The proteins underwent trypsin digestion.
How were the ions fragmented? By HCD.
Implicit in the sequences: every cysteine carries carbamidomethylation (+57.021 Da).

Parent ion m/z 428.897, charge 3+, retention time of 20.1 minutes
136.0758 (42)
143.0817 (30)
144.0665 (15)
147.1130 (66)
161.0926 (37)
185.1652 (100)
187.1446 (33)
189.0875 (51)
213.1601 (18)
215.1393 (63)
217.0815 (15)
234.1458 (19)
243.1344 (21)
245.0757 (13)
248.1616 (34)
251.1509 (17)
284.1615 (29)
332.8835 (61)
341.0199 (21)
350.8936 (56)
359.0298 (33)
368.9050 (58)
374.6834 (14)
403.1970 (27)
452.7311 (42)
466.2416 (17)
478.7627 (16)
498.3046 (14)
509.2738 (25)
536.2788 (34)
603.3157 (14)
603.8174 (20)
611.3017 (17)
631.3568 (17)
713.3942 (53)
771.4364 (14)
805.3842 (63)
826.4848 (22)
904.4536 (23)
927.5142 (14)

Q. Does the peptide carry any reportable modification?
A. No, none to report.

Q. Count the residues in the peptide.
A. Peptide length = 11 residues.

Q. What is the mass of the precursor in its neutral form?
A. That works out to 1283.669 Da: (m/z − 1.00728) × 3.

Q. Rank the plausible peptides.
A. LEDTLSQHITK [high]

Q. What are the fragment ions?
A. y1 (147.1130) | y2 (248.1616) | y4 (498.3046) | y6 (713.3942) | y7 (826.4848) | b2 (243.1344) | a2 (215.1393) | internal LSQH (466.2416)

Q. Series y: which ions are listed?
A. y1, y2, y4, y6 and y7.

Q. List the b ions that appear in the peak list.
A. b2.

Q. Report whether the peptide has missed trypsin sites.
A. The peptide contains none.

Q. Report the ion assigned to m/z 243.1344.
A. m/z 243.1344 is due to b2, that is, the first 2 residues (LE), charge 1+.